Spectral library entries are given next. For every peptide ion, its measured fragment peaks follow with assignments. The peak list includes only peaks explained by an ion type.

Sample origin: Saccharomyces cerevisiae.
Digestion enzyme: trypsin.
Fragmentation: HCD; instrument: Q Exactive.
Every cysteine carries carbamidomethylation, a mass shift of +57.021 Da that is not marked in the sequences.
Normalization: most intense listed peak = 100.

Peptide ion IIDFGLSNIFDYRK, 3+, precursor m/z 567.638
120.08 = 75 = immonium F
129.10 = 14 = y1-H2O+
130.09 = 9 = y1-NH3+
136.07 = 15 = immonium Y
147.11 = 15 = y1+
199.18 = 100 = a2+
201.12 = 13 = LS internal
202.08 = 9 = SN internal
227.17 = 31 = b2+
235.11 = 60 = DF-CO internal
258.14 = 12 = GLS internal
263.10 = 36 = DF internal
315.16 = 9 = LSN internal
320.12 = 74 = DFG internal
433.20 = 9 = IDFG internal
466.27 = 68 = y3+
521.76 = 8 = y8++
578.31 = 8 = y9++
581.30 = 8 = y4+
606.82 = 8 = y10++
680.35 = 14 = y11++
728.37 = 61 = y5+
841.45 = 13 = y6+
955.49 = 28 = y7+
1042.52 = 46 = y8+
1212.63 = 11 = y10+
Certainty: 99%

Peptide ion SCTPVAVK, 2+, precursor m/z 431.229
129.10 = 41 = y1-H2O+
130.09 = 23 = y1-NH3+
147.11 = 48 = y1+
220.07 = 15 = a2+
246.18 = 21 = y2+
248.07 = 39 = b2+
257.17 = 20 = y5++
268.17 = 48 = PVA internal
280.17 = 10 = TPV-H2O internal
298.18 = 10 = TPV internal
298.69 = 25 = y6-H2O++
317.22 = 41 = y3+
349.12 = 6 = b3+
367.23 = 22 = PVAV internal
369.21 = 33 = TPVA internal
416.29 = 18 = y4+
513.34 = 100 = y5+
596.38 = 9 = y6-H2O+
614.39 = 72 = y6+
Certainty: 99%

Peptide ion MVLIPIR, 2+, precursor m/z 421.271
158.09 = 3 = y1-NH3+
175.12 = 23 = y1+
183.15 = 8 = IP-CO internal
185.16 = 3 = VL-CO internal
199.18 = 7 = LI-CO internal
203.12 = 87 = a2+
211.14 = 6 = IP internal
213.16 = 3 = VL internal
227.18 = 2 = LI internal
231.12 = 31 = b2+
271.18 = 1 = y2-NH3+
344.20 = 6 = b3+
367.24 = 3 = y3-H2O+
368.23 = 23 = y3-NH3+
385.25 = 45 = y3+
481.31 = 1 = y4-NH3+
498.34 = 25 = y4+
611.42 = 100 = y5+
710.49 = 22 = y6+
Certainty: 99%